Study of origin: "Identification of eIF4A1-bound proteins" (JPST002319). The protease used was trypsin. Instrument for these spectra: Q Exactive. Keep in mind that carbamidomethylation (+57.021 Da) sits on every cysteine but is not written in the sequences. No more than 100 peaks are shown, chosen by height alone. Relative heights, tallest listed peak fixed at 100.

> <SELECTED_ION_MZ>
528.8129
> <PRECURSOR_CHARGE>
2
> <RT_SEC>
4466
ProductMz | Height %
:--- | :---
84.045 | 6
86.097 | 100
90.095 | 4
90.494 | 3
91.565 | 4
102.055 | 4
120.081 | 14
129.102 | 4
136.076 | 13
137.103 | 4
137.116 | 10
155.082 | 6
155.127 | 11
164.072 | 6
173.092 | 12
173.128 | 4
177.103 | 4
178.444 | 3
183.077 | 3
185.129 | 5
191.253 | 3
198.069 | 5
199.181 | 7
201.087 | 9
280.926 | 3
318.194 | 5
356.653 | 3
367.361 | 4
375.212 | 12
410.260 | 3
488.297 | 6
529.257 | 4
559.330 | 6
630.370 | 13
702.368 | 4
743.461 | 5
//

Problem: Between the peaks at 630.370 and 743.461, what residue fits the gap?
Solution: The gap amounts to 113.091; the matching residue is leucine or isoleucine (L/I) at residue mass 113.084.

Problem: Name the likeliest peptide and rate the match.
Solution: EALLAALGYK(+8)
How sure: secure
Other possibilities: none close

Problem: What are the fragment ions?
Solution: 84.045 is immonium E-18, 86.097 is immonium L/I, 102.055 is a_1, 136.076 is immonium Y, 137.116 is y_1-18, 155.127 is y_1, 173.092 is a_2, 183.077 is b_2-18, 185.129 is int AL, 201.087 is b_2, 318.194 is y_2, 375.212 is y_3, 488.297 is y_4, 559.330 is y_5, 630.370 is y_6, 743.461 is y_7

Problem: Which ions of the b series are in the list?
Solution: b2.

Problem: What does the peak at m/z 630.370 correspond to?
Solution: m/z 630.370 is identified as y_6, representing the last 6 residues (AALGYK), charge 1+.